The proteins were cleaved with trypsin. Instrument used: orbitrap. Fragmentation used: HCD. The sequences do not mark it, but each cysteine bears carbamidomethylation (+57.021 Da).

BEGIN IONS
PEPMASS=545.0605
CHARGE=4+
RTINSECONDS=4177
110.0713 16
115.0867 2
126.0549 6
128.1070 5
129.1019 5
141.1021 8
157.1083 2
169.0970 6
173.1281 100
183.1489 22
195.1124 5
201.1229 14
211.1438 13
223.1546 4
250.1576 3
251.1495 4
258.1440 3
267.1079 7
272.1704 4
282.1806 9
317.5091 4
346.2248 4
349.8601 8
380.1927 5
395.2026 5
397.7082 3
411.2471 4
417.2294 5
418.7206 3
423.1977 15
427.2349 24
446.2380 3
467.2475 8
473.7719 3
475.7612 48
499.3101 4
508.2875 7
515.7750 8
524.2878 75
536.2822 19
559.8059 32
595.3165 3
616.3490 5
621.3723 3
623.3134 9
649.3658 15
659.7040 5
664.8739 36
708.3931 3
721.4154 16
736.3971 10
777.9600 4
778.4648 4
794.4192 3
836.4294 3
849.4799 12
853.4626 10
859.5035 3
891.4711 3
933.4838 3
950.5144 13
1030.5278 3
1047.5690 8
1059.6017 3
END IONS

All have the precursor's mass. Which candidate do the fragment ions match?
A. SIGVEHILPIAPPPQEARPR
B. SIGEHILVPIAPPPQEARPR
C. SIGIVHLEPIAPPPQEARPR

Answer: A
b and y ions that find a matching peak: 23 for A, 20 for B and 20 for C.

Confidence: secure, 99%
Marked peaks: 110.07 imm. H, 141.10 internal-AP-CO, 157.11 y(1)-H2O, 169.10 internal-AP, 173.13 a(2), 183.15 internal-LP-CO, 195.11 internal-PP, 201.12 b(2), 211.14 internal-LP, 223.15 internal-HI-CO, 250.16 y(4)^2+, 251.15 internal-HI, 258.14 b(3), 267.11 internal-EH, 272.17 y(2), 282.18 internal-PIA, 317.51 y(8)^3+, 349.86 y(9)^3+, 380.19 internal-EHI, 411.25 y(3)-NH3, 418.72 y(7)-NH3^2+, 423.20 internal-GVEH, 427.23 y(7)^2+, 467.25 y(8)-NH3^2+, 473.77 b(9)^2+, 475.76 y(8)^2+, 499.31 y(4), 515.78 y(9)-NH3^2+, 524.29 y(9)^2+, 559.81 y(10)^2+, 595.32 a(6), 616.35 y(11)^2+, 623.31 b(6), 659.70 y(18)^3+, 664.87 y(12)^2+, 721.42 y(13)^2+, 736.40 b(7), 777.96 y(14)^2+, 778.46 y(14)^2+ iso1, 836.43 y(7)-NH3, 849.48 b(8), 853.46 y(7), 933.48 y(8)-NH3, 950.51 y(8), 1047.57 y(9)